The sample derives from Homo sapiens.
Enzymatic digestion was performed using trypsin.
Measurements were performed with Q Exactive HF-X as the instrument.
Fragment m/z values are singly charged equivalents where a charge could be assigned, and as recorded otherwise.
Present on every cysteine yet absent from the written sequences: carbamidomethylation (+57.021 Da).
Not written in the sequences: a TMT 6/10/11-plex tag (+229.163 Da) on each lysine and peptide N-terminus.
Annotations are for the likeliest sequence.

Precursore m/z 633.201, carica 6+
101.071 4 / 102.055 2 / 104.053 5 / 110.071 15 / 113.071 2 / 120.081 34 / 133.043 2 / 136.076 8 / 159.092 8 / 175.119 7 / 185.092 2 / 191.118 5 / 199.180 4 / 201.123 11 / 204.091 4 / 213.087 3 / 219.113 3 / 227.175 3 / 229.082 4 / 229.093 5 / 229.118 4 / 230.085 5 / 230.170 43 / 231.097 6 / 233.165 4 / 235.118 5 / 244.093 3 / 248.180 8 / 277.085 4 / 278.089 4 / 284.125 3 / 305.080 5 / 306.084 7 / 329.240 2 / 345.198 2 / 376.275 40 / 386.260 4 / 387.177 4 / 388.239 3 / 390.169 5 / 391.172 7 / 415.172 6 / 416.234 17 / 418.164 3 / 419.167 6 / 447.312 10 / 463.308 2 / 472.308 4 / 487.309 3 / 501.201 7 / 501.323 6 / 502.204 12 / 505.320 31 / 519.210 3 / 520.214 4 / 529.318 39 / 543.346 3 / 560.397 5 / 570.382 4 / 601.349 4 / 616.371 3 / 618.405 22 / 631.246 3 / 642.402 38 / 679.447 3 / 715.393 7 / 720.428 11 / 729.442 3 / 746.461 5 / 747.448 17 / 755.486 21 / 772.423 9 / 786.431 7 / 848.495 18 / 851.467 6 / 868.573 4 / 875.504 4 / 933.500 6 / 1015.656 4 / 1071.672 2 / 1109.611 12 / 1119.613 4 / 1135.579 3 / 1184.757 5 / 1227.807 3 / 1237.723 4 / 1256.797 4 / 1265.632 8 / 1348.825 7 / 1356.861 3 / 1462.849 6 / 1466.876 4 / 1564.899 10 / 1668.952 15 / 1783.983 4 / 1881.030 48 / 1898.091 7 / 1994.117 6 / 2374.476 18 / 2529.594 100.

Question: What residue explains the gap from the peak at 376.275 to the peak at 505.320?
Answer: The spacing comes out at 129.045. That corresponds to glutamate (E), residue mass 129.043.

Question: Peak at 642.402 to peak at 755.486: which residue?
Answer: The gap amounts to 113.084; the matching residue is leucine or isoleucine (L/I) at residue mass 113.084.

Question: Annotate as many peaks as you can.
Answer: 376.275 = y_1, 505.320 = y_2, 746.461 = y_4, 875.504 = y_5, 1109.611 = y_7, 1466.876 = y_8, 1668.952 = y_10, 1783.983 = y_11, 1881.030 = y_12, 1994.117 = y_13, 345.198 = b_1, 416.234 = b_2, 529.318 = b_3, 642.402 = b_4, 755.486 = b_5, 868.573 = b_6, 487.309 = y_2-H2O, 729.442 = y_4-NH3, 388.239 = a_2, 501.323 = a_3, 284.125 = int PDA, 543.346 = int ANK, 601.349 = int KQD, 715.393 = int NKQD, 772.423 = int PDAMK, 101.071 = imm Q, 102.055 = imm E, 104.053 = imm M, 110.071 = imm H, 120.081 = imm F, 230.170 = intact tag

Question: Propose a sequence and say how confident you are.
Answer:
1. DAIILIFANKQDLPDAMKPHEIQEK	probable
2. DAIILIFANKQDLPDAMKPHEQIEK	unlikely

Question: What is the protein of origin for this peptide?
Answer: ADP-ribosylation factor 6 (ARF6, P62330), residues 114 to 138.